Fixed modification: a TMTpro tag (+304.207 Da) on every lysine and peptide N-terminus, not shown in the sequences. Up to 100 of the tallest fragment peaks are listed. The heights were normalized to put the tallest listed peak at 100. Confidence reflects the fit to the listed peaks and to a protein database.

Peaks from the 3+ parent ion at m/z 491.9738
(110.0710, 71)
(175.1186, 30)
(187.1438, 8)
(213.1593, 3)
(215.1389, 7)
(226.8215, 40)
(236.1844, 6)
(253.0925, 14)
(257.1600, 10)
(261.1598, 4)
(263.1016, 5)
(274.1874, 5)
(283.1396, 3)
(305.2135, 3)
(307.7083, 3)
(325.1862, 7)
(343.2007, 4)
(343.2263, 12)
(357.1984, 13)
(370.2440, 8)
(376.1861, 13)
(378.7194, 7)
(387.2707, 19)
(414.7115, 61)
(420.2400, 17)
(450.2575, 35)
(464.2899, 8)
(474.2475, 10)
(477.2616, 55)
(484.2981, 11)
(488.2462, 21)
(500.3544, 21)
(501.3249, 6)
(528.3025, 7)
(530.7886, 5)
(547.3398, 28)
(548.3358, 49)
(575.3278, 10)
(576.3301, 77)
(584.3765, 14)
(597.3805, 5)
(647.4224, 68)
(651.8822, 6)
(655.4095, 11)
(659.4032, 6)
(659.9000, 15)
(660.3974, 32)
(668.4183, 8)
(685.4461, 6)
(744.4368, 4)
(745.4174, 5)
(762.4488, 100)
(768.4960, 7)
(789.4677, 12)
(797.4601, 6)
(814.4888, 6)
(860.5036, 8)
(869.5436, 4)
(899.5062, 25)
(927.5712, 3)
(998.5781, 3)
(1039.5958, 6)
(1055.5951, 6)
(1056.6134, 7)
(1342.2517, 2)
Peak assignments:
- y1, 175.1186
- y4, 501.3249
- y5^2, 307.7083
- y6, 685.4461
- y6^2, 343.2263
- y7, 814.4888
- y8, 927.5712
- y8^2, 464.2899
- y9, 1056.6134
- b2, 547.3398
- b4, 789.4677
- b5, 860.5036
- y4-NH3, 484.2981
- y5-NH3, 597.3805
- y6-NH3, 668.4183
- y7-NH3, 797.4601
- y9-NH3, 1039.5958
- tag ion, 305.2135
Match: IEIEAIAVRR
Conf.: good, 95%
Chemical formula: C59[13C]7H117N17[15N]2O18
Monoisotopic mass: 1472.9000 Da
Error: -0.3 ppm
Matched intensity: 15%
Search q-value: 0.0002
Neutral mass: 1472.900 Da

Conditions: Proteins were digested with trypsin. Measured on Orbitrap Fusion Lumos.